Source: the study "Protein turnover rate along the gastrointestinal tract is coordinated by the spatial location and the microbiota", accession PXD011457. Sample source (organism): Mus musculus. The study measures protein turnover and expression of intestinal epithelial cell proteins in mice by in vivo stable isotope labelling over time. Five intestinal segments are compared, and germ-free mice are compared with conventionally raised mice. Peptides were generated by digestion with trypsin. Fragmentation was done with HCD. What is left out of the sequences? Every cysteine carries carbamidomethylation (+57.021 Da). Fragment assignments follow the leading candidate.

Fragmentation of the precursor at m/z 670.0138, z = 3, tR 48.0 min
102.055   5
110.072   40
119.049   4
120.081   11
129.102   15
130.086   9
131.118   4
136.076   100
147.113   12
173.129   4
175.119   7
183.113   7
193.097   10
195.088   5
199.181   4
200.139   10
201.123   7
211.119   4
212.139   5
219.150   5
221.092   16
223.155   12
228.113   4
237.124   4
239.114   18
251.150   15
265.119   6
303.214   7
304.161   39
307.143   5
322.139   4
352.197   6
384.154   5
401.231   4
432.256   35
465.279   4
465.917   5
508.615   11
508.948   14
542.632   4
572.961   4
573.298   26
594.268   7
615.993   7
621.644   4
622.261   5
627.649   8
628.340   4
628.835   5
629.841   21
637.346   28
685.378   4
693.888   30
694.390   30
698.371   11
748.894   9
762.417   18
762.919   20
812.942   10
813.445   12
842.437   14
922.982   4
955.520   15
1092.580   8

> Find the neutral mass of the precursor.
Result 2007.020 Da; calc: (m/z − 1.00728) × 3.

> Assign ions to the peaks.
147.113 y1 +K, 303.214 y2 +R, 432.256 y3 +E, 352.197 y5++ +RD, 465.279 y7++ +LL, 637.346 y11++, 693.888 y12++ +L, 762.417 y13++ +H, 812.942 y14++ +T, 922.982 y16++ +GY, 221.092 b2 +YG, 384.154 b3 +Y, 622.261 b5 +TH, 129.102 y1-H2O, 130.086 y1-NH3, 685.378 y5-H2O, 628.340 y11-H2O++, 628.835 y11-NH3++, 193.097 a2, 594.268 a5, 173.129 int(LS-CO), 183.113 int(LS-H2O), 201.123 int(LS), 211.119 int(TH-CO), 223.155 int(HL-CO), 237.124 int(YT-CO), 239.114 int(TH), 251.150 int(HL), 265.119 int(YT), 322.139 int(GYT), 102.055 immonium E, 110.072 immonium H, 136.076 immonium Y, 694.390 y12++ isotope, 762.919 y13++ isotope, 813.445 y14++ isotope

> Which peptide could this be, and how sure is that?
- YGYTHLSAGELLRDERK: 99%

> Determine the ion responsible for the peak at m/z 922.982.
That's y16++ at m/z 922.982, in other words the last 16 residues (GYTHLSAGELLRDERK), charge 2+.

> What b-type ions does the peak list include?
b2, b3 and b5.

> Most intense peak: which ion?
Peak at m/z 136.076, assigned immonium Y: the immonium ion of tyrosine.

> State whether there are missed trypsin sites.
2: after R13 and R16.